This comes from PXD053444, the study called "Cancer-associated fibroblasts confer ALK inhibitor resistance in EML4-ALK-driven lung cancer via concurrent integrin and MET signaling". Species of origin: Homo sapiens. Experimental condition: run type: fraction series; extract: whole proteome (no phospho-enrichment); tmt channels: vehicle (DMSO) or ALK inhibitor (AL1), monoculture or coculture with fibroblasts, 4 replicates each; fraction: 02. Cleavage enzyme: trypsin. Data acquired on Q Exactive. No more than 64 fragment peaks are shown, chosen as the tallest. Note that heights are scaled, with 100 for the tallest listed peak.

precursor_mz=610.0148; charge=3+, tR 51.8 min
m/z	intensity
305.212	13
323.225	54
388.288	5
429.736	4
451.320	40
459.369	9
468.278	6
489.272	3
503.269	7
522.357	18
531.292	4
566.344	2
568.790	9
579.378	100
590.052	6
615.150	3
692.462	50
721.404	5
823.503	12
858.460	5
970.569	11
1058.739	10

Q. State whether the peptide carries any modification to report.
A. Yes, namely a TMTpro tag on the N-terminus and a TMTpro tag on K11.

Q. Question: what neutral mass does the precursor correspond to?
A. By the relation M = (m/z − 1.00728) × 3, M is 1827.023 Da.

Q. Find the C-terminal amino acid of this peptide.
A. K, that is, lysine.

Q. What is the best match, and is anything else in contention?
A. [TMTpro]-HSTLDFMLGAK[TMTpro] - 99%

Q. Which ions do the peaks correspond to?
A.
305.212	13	tag ion
323.225	54	?
388.288	5	?
429.736	4	b(5)^2
451.320	40	y(1)
459.369	9	?
468.278	6	?
489.272	3	?
503.269	7	b(6)^2
522.357	18	y(2)
531.292	4	?
566.344	2	?
568.790	9	b(7)^2
579.378	100	y(3)
590.052	6	?
615.150	3	?
692.462	50	y(4)
721.404	5	?
823.503	12	y(5)
858.460	5	b(5)
970.569	11	y(6)
1058.739	10	?

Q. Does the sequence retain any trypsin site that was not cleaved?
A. No.

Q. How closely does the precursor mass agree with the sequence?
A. Error in ppm: +0.9 (calculated m/z 610.0143).

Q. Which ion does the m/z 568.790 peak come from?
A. That peak, m/z 568.790, is b(7)^2: the first 7 residues (HSTLDFM), charge 2+.